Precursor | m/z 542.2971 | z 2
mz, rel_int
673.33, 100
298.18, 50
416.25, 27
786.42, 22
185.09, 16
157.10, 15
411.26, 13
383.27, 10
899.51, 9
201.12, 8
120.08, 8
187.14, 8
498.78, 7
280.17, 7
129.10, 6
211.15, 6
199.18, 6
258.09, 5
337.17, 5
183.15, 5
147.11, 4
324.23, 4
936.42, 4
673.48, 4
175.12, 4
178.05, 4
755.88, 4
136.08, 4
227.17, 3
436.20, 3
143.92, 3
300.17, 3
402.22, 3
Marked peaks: {"147.11": "y1 +K", "416.25": "y4 +PAT", "673.33": "y6 +PC[+57.0215]", "337.17": "y6++", "786.42": "y7 +L", "899.51": "y8 +L", "498.78": "y9++ +P", "185.09": "b2 +SP", "298.18": "b3 +L", "411.26": "b4 +L", "129.10": "y1-H2O", "280.17": "b3-H2O", "157.10": "a2", "383.27": "a4", "183.15": "internal PL-CO", "199.18": "internal LL-CO", "211.15": "internal PL", "227.17": "internal LL", "258.09": "internal PC[+57.0215]", "324.23": "internal PLL"}
Best match: SPLLPC[+57.0215]PATK
P(correct): 99%
Formula: C48H82N12O14S
Calculated mass: 1082.5794 Da
Explained intensity: 85%
Cleavages seen: 6 of 9
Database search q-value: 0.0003
Protein's organism: Homo sapiens
Observed mass: 1082.580 Da
Residues whose order the peaks leave open: P5-C6, P7-T9

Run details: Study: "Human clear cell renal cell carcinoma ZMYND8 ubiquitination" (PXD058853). The sample was obtained from Homo sapiens. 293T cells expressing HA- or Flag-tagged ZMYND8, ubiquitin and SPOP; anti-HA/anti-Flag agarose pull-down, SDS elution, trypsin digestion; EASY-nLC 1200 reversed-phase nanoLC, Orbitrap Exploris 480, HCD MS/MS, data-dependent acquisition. Sample conditions: strain: HEK293T; material: cell lysate immunoprecipitate; genotype: overexpression of tagged ZMYND8, ubiquitin and SPOP. Digestion enzyme: trypsin. Charge deconvolution was applied to those fragments whose charge was readable.